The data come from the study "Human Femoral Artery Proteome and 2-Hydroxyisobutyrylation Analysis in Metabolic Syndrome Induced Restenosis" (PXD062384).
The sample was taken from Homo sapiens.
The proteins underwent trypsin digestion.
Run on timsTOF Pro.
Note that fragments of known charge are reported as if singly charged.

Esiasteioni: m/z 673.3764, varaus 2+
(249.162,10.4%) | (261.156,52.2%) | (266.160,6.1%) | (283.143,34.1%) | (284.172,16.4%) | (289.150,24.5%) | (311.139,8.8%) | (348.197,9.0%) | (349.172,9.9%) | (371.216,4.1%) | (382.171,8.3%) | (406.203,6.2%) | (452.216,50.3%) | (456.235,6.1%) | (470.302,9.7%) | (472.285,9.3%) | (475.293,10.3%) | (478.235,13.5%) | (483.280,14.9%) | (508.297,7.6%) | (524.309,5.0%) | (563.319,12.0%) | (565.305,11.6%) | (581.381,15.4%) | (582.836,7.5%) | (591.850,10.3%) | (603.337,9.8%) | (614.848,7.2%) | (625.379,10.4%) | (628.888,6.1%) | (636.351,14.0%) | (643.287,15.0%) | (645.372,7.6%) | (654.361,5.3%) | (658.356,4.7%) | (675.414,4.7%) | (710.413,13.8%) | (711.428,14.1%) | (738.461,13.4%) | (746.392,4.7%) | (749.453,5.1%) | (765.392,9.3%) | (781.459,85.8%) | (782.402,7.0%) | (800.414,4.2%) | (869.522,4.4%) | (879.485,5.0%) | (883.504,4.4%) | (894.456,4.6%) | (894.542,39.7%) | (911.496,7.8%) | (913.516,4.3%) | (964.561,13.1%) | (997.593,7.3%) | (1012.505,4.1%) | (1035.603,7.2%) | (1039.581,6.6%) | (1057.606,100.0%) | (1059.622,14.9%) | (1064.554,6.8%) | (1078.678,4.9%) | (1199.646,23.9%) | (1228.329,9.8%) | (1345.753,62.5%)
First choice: (+26.02)-YVYIAELLAHK
Probability correct: 65%
Interpreted peaks: 261.16: a2, 266.16: y2-H2O, 284.17: y2, 289.15: b2, 452.22: b3, 565.31: b4, 581.38: y5, 636.35: b5, 710.41: y6, 765.39: b6, 781.46: y7, 894.54: y8, 1039.58: y9-H2O, 1057.61: y9, 1199.65: b10, 1345.75: parent